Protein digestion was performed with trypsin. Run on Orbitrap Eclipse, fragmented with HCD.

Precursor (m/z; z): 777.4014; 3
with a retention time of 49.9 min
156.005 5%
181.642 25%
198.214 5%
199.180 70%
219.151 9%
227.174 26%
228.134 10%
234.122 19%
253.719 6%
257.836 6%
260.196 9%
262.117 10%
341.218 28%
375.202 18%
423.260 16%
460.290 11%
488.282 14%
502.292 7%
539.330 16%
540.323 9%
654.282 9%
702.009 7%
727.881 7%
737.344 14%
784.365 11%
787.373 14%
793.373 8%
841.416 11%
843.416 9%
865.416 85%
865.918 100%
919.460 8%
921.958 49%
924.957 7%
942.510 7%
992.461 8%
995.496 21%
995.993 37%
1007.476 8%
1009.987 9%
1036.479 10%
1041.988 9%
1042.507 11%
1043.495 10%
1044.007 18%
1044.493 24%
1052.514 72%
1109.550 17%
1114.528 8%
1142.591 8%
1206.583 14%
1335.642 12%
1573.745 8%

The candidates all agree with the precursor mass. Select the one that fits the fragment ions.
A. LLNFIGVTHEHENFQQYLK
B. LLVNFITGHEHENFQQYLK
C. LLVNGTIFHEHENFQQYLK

Which one? A, LLNFIGVTHEHENFQQYLK. b and y ions matched in the spectrum: 13 for A, 6 for B and 6 for C.

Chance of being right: 99%
Fragment assignments:
- 865.918: y14^2 isotope
- 865.416: y14^2
- 1052.514: y17^2
- 199.180: a2
- 921.958: y15^2
- 995.993: y16^2 isotope
- 341.218: b3
- 227.174: b2
- 995.496: y16^2
- 234.122: int(NF-28)
- 375.202: int(LNF)
- 1044.007: y17-17^2
- 423.260: y3
- 1206.583: y9
- 488.282: b4
- 787.373: y12^2
- 1335.642: y10
- 460.290: a4
- 262.117: int(NF)
- 1043.495: y17-18^2
- 228.134: int(LN)
- 260.196: y2
- 1573.745: y12
- 702.009: y17^3